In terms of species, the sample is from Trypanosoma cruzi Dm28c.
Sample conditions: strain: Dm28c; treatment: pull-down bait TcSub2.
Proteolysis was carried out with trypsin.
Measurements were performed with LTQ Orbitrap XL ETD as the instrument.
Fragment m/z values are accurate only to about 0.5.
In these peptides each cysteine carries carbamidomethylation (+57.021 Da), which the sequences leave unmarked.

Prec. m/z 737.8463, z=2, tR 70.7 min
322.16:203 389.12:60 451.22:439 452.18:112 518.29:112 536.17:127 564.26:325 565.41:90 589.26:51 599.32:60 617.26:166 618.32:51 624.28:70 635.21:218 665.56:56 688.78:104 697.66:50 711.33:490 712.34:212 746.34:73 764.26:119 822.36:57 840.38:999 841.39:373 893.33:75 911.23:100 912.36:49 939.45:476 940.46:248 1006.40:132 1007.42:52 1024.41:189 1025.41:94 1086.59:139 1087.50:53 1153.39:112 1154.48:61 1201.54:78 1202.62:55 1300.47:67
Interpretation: GSEDFVEFLEFR - 0.99
PTMs: none; Molecular formula: C68H95N15O22; Calculated monoisotopic mass: 1473.6776 Da; Precursor mass error: +0.3 ppm; Explained intensity: 93%; Bonds covered: 9 of 11; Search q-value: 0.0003; Precursor neutral mass: 1473.678 Da
Fragment matches: y6 = 840.38 | y5 = 711.33 | y7 = 939.45 | y3 = 451.22 | y6 M+1 = 841.39 | y4 = 564.26 | y7 M+1 = 940.46 | b6 = 635.21 | y5 M+1 = 712.34 | y2 = 322.16 | b9 = 1024.41 | b6-H2O = 617.26 | y8 = 1086.59 | b9-H2O = 1006.40 | b5 = 536.17 | b7 = 764.26 | b10 = 1153.39 | y3 M+1 = 452.18 | b5-H2O = 518.29 | b8 = 911.23 | b9 M+1 = 1025.41 | y4 M+1 = 565.41 | y9 = 1201.54 | b8-H2O = 893.33 | b7-H2O = 746.34 | b11 = 1300.47 | b10 M+1 = 1154.48 | b4 = 389.12 | y6-H2O = 822.36 | y9 M+1 = 1202.62 | y8 M+1 = 1087.50 | b6-H2O M+1 = 618.32 | b8 M+1 = 912.36